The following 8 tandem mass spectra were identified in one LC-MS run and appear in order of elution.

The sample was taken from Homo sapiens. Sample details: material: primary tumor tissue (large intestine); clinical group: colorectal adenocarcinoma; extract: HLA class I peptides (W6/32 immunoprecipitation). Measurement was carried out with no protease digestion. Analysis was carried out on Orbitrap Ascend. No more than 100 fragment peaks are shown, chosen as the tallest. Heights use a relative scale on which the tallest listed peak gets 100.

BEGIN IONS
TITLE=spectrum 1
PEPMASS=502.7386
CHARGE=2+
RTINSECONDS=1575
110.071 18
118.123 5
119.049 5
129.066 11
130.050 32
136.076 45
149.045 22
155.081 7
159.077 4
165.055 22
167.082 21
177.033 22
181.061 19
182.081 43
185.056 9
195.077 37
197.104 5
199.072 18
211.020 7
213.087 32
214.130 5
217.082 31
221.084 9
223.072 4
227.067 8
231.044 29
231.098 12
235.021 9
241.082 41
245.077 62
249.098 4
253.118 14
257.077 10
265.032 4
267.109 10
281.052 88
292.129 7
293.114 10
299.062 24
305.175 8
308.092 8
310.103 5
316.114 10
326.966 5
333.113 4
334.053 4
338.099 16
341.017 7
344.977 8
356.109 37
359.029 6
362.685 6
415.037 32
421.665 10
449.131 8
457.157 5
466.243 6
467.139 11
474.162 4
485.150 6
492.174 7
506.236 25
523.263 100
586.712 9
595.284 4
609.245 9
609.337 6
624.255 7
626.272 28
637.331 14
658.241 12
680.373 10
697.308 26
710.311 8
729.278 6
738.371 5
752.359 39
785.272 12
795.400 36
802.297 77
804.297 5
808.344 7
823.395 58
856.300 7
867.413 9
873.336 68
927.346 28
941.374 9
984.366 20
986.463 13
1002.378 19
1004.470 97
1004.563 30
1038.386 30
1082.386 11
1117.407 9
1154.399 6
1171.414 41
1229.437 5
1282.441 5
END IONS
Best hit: HEKEIDAY (high, 90%)
Mods: none
Calculated mass: 1003.4611 Da
Precursor mass error: +1.6 ppm
Observed mass: 1003.463 Da
Ion assignments: 110.071 immonium H, 136.076 immonium Y, 182.081 y1, 249.098 b2-H2O, 253.118 y2, 267.109 b2, 506.236 b4-H2O, 609.337 a5, 637.331 b5, 738.371 y6, 752.359 b6, 795.400 a7, 823.395 b7, 867.413 y7, 1004.470 precursor

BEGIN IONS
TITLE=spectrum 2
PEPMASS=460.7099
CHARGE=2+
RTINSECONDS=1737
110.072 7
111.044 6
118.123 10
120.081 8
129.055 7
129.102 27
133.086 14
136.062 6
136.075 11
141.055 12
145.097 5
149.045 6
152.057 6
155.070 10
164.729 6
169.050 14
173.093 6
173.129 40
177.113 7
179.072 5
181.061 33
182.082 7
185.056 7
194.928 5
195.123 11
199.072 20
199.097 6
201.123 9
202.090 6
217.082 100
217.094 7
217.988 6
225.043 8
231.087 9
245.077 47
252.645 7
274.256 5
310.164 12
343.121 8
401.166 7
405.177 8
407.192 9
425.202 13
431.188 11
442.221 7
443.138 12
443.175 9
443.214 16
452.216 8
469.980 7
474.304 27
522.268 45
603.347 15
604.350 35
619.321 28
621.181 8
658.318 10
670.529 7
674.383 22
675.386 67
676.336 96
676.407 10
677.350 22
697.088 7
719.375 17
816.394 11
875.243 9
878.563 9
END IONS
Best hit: DEGPPRSY (very high, 98%)
Mods: none
Calculated mass: 919.4036 Da
Precursor mass error: +1.8 ppm
Observed mass: 919.405 Da
Ion assignments: 136.075 immonium Y, 182.082 y1, 217.082 a2, 245.077 b2, 310.164 y5^2, 522.268 y4, 619.321 y5, 676.336 y6

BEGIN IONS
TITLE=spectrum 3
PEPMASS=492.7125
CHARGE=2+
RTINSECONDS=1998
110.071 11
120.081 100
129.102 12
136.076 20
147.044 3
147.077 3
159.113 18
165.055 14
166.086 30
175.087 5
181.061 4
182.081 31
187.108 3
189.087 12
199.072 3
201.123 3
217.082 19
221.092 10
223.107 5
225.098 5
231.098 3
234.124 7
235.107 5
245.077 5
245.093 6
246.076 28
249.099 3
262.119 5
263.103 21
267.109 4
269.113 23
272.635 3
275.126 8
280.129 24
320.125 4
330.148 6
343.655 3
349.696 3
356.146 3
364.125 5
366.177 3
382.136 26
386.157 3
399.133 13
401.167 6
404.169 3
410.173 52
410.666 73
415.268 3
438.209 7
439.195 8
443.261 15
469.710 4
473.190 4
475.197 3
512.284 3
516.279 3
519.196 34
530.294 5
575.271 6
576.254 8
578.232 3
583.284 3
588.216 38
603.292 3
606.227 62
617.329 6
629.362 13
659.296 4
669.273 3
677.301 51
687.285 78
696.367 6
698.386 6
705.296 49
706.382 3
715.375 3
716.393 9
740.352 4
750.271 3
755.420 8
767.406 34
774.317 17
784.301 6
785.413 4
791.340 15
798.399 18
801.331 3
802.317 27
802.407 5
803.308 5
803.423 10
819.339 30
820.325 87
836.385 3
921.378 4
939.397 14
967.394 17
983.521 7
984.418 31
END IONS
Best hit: DEHHSVNF (very high, 99%)
Mods: none
Calculated mass: 983.4097 Da
Precursor mass error: +0.7 ppm
Observed mass: 983.410 Da
Ion assignments: 110.071 immonium H, 120.081 immonium F, 159.113 int SV-CO, 166.086 y1, 187.108 int SV, 217.082 a2, 225.098 int HS, 245.077 b2, 249.099 int EH-H2O, 262.119 y2-H2O, 263.103 y2-NH3, 267.109 int EH, 275.126 int HH, 280.129 y2, 364.125 b3-H2O, 382.136 b3, 386.157 int EHH-H2O, 401.167 b7-H2O^2, 404.169 int EHH, 410.173 b7^2, 438.209 int HSVN, 519.196 b4, 578.232 a5, 588.216 b5-H2O, 603.292 y5, 606.227 b5, 677.301 a6, 687.285 b6-H2O, 705.296 b6, 740.352 y6, 791.340 a7, 801.331 b7-H2O, 802.317 b7-NH3, 819.339 b7, 984.418 precursor

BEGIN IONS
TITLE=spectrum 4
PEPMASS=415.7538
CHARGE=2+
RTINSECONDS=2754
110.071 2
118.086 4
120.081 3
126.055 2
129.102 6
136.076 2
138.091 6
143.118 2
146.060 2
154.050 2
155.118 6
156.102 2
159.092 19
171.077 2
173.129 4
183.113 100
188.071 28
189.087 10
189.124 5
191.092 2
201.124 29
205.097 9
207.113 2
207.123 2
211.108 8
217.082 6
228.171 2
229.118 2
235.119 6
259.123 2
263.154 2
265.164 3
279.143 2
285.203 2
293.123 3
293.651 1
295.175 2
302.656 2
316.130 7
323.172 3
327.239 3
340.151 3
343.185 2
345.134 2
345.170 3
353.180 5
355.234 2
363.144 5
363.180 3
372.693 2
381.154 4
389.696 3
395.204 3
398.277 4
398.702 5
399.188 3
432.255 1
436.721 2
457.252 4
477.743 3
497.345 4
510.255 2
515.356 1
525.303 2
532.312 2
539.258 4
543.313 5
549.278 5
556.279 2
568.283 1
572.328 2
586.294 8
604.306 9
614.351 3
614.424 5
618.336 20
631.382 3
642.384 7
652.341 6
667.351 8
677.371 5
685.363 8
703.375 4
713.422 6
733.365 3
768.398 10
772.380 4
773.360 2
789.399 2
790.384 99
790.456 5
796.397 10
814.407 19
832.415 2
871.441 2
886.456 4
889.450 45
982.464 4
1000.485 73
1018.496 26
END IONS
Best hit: SEVKVVAV (high, 90%)
Mods: none
Calculated mass: 829.4909 Da
Precursor mass error: +2.6 ppm
Observed mass: 829.493 Da
Ion assignments: 118.086 y1, 189.087 a2, 189.124 y2, 217.082 b2, 263.154 b5-H2O^2, 515.356 y5, 525.303 b5-H2O, 543.313 b5, 614.424 y6, 642.384 b6, 713.422 b7

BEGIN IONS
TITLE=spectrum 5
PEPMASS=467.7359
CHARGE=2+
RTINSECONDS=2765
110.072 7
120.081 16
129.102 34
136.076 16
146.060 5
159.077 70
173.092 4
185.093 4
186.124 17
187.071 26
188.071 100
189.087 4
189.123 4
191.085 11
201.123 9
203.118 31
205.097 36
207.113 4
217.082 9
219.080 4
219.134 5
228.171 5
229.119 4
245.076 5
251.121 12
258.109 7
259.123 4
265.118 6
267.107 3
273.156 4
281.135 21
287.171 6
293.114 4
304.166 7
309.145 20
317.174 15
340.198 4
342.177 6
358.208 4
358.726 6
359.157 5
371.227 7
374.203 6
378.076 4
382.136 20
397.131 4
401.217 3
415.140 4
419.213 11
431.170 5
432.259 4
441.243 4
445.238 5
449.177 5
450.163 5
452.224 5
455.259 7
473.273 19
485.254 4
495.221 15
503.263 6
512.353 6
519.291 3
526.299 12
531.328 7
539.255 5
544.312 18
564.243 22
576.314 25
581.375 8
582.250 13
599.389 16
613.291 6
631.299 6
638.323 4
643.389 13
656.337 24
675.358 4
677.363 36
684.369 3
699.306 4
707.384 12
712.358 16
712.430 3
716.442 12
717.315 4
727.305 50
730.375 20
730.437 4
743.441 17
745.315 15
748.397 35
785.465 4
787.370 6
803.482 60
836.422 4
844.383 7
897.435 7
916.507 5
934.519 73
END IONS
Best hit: DAATGKSVW (very high, 99%)
Mods: none
Calculated mass: 933.4556 Da
Precursor mass error: +1.8 ppm
Observed mass: 933.457 Da
Ion assignments: 159.077 a2, 187.071 b2, 205.097 y1, 258.109 b3, 273.156 int GKS, 287.171 int TGK, 304.166 y2, 358.208 int ATGK, 359.157 b4, 374.203 int TGKS, 401.217 y8-H2O^2, 519.291 y4, 576.314 y5, 613.291 b7-H2O, 631.299 b7, 677.363 y6, 712.358 b8-H2O, 730.375 b8, 748.397 y7
Further peaks fit a co-eluting peptide: MSGKVKVW (2+, m/z 467.76): 219.080 b2, 432.259 y3, 503.263 b5, 531.328 y4, 716.442 y6, 803.482 y7

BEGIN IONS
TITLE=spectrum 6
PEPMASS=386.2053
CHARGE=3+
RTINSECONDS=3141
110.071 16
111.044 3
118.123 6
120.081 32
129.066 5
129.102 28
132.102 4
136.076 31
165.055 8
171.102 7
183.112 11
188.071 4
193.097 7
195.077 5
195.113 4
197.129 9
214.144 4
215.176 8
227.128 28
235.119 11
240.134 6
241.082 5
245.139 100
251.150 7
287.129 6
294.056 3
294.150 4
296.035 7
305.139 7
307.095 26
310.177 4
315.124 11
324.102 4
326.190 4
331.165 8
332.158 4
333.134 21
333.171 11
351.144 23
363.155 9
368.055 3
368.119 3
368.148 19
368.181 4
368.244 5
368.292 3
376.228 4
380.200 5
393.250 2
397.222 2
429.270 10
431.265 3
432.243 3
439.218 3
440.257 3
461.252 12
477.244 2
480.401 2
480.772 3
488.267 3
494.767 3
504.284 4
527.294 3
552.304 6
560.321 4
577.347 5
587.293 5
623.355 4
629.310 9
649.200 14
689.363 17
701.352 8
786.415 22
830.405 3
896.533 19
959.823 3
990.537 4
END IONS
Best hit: QELPHIEKY (very high, 99%)
Mods: none
Calculated mass: 1155.5924 Da
Precursor mass error: +1.4 ppm
Observed mass: 1155.594 Da
Ion assignments: 110.071 immonium H, 136.076 immonium Y, 241.082 b2-NH3, 294.150 b5-H2O^2, 310.177 y2, 380.200 precursor-H2O^3, 439.218 y3, 488.267 b8^2, 552.304 y4, 587.293 b5-H2O, 689.363 y5, 786.415 y6, 830.405 b7-NH3

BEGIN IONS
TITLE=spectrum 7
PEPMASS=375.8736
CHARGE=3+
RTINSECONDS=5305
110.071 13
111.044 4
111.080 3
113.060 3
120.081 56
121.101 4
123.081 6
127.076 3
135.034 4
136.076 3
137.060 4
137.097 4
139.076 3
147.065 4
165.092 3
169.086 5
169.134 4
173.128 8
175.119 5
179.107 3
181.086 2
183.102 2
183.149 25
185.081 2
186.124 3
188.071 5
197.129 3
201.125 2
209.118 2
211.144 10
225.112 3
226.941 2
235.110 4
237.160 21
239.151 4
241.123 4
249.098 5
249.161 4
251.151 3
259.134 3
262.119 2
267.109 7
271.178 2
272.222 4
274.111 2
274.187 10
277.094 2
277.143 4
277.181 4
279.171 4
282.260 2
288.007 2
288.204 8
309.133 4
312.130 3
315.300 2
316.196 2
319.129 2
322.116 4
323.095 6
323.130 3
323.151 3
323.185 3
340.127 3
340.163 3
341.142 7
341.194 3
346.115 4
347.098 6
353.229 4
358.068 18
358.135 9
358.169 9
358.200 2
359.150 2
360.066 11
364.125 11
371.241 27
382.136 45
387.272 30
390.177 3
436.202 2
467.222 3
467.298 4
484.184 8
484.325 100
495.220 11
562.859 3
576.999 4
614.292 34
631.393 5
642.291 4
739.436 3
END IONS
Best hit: DEHLFPVRI (very high, 99%)
Mods: none
Calculated mass: 1124.5978 Da
Precursor mass error: +1.0 ppm
Observed mass: 1124.599 Da
Ion assignments: 110.071 immonium H, 120.081 immonium F, 169.134 int PV-CO, 197.129 int PV, 249.098 int EH-H2O, 251.151 int HL, 267.109 int EH, 271.178 y2-NH3, 288.204 y2, 353.229 int PVR, 364.125 b3-H2O, 382.136 b3, 387.272 y3, 467.222 a4, 467.298 y4-NH3, 484.325 y4, 495.220 b4, 614.292 a5, 631.393 y5, 642.291 b5

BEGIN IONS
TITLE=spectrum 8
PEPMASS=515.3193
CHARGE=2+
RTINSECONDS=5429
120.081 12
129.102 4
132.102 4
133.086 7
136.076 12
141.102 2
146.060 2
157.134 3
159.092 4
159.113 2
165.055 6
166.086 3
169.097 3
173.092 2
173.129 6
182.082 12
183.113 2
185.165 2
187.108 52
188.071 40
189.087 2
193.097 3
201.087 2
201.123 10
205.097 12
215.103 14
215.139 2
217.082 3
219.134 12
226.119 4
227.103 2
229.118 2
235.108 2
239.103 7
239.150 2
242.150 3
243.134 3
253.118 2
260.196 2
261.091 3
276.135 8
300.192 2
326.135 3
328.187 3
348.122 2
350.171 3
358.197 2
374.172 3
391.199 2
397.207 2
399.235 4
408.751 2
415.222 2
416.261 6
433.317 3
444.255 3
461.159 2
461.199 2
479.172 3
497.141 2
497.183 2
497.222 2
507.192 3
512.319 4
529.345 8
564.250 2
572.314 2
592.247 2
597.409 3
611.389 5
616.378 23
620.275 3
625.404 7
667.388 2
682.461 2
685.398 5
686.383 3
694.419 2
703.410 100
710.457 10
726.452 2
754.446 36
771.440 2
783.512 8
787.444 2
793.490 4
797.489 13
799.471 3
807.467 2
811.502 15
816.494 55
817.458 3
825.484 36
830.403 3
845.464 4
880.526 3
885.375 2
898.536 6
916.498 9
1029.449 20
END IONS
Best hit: IERILSVSL (high, 90%)
Mods: none
Calculated mass: 1028.6230 Da
Precursor mass error: +1.0 ppm
Observed mass: 1028.624 Da
Ion assignments: 132.102 y1, 201.123 y2-H2O, 215.139 a2, 219.134 y2, 243.134 b2, 300.192 y3-H2O, 399.235 b3, 512.319 b4, 597.409 a5, 625.404 b5, 694.419 b6-H2O, 783.512 a7, 793.490 b7-H2O, 811.502 b7, 880.526 b8-H2O, 898.536 b8
Further peaks fit a co-eluting peptide: DVISSIRQL (2+, m/z 515.80): 215.103 b2, 328.187 b3, 415.222 b4, 416.261 y3, 529.345 y4, 616.378 y5, 703.410 y6, 771.440 b7, 816.494 y7